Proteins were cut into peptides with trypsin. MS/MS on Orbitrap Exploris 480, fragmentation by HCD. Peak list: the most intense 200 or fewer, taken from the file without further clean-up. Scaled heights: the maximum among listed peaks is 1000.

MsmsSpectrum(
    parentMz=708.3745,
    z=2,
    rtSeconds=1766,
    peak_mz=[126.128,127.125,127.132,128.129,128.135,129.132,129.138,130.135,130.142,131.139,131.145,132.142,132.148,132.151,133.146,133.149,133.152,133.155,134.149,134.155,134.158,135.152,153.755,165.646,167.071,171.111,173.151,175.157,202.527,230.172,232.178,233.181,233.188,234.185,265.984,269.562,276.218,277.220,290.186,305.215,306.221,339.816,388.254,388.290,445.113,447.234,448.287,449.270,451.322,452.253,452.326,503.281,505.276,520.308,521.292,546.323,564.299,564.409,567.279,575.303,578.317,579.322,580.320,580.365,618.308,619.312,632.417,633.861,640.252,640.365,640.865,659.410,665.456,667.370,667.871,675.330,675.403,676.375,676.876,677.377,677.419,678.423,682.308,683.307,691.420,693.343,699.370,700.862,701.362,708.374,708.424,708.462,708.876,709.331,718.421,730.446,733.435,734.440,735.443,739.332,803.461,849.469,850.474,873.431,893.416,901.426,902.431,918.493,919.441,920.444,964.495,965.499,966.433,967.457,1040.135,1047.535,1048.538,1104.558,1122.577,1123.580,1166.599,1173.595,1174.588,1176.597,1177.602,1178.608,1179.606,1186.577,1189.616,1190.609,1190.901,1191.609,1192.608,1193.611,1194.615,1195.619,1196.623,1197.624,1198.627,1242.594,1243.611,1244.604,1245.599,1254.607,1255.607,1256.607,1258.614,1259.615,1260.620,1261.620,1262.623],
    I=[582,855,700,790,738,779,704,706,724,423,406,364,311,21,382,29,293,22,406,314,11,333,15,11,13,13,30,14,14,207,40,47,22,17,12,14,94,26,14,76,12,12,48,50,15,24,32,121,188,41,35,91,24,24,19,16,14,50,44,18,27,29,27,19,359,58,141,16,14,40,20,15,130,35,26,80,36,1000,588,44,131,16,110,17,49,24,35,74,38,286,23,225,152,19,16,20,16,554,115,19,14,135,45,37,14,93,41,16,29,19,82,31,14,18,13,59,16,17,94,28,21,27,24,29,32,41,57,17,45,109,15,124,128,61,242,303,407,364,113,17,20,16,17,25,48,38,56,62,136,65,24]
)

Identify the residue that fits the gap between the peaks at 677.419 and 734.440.
Measured gap 57.021 versus residue mass 57.021: a match to glycine (G).

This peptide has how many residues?
It has 7 residues.

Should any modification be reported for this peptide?
Yes, this peptide has a TMTpro tag on the N-terminus, oxidation on M1 and a TMTpro tag on K7.

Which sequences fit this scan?
(tmtpro)-M(ox)DDGPEK(tmtpro)
Conf.: 99%

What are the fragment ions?
126.128 → reporter
127.125 → reporter
127.132 → reporter
128.129 → reporter
128.135 → reporter
129.132 → reporter
129.138 → reporter
130.135 → reporter
130.142 → reporter
131.139 → reporter
131.145 → reporter
132.142 → reporter
132.148 → reporter
132.151 → reporter
133.146 → reporter
133.149 → reporter
133.152 → reporter
133.155 → reporter
134.149 → reporter
134.155 → reporter
134.158 → reporter
135.152 → reporter
305.215 → tag ion
306.221 → tag ion M+1
451.322 → y1+
452.253 → b1+
452.326 → y1+ M+1
503.281 → b2-CH4SO+
567.279 → b2+
580.365 → y2+
618.308 → b3-CH4SO+
619.312 → b3-CH4SO+ M+1
659.410 → y3-H2O+
675.330 → b4-CH4SO+
676.375 → precursor-CH4SO++
676.876 → precursor-CH4SO++ M+1
677.377 → precursor-CH4SO++ M+2
677.419 → y3+
678.423 → y3+ M+1
682.308 → b3+
683.307 → b3+ M+1
699.370 → precursor-H2O++
708.374 → precursor++
708.876 → precursor++ M+1
734.440 → y4+
735.443 → y4+ M+1
739.332 → b4+
849.469 → y5+
850.474 → y5+ M+1
901.426 → b6-CH4SO+
902.431 → b6-CH4SO+ M+1
964.495 → y6+
965.499 → y6+ M+1

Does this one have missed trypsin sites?
Zero.